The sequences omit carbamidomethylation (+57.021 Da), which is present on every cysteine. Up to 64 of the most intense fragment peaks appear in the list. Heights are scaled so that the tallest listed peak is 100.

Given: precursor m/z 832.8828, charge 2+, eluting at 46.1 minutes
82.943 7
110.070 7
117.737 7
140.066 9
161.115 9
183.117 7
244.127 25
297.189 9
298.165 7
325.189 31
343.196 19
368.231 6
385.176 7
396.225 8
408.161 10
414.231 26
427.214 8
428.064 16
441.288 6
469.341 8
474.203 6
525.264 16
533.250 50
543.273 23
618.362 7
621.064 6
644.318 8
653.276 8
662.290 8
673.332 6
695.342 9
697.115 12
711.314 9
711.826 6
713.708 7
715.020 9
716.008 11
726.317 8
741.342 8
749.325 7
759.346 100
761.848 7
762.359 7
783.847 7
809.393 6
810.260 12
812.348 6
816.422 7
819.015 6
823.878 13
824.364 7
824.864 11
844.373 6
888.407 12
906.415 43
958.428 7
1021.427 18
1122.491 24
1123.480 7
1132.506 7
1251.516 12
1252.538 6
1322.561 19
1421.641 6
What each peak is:
ion	m/z
b(3)	244.127
b(4)-18	325.189
b(4)	343.196
b(5)-18	396.225
b(5)	414.231
b(6)-18	525.264
y(4)	533.250
b(6)	543.273
b(7)	644.318
y(11)-17^2	653.276
y(5)	662.290
y(6)-64	695.342
y(12)^2	711.314
b(8)-18	741.342
b(8)	759.346
y(13)^2	761.848
p-18^2	823.878
p-17^2	824.364
p-17^2 13C	824.864
b(9)-18	888.407
b(9)	906.415
y(8)	1021.427
y(9)	1122.491
b(11)	1132.506
y(10)	1251.516
y(11)	1322.561
y(12)	1421.641
Peptide candidates:
#1 AATVAETDFPEPM[Oxidation]NR (0.99)
Chemical formula: C70H109N19O26S; Calculated monoisotopic mass: 1663.7512 Da; Backbone bonds with an ion: 10 of 14; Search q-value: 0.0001; Protein's organism: Haloferax mediterranei; Neutral mass: 1663.751 Da; Order taken from the database: P12-R15

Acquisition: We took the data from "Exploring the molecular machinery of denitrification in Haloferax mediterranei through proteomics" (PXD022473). The sample was sourced from Haloferax mediterranei ATCC 33500. The sample was digested using trypsin. Fragmentation = CID.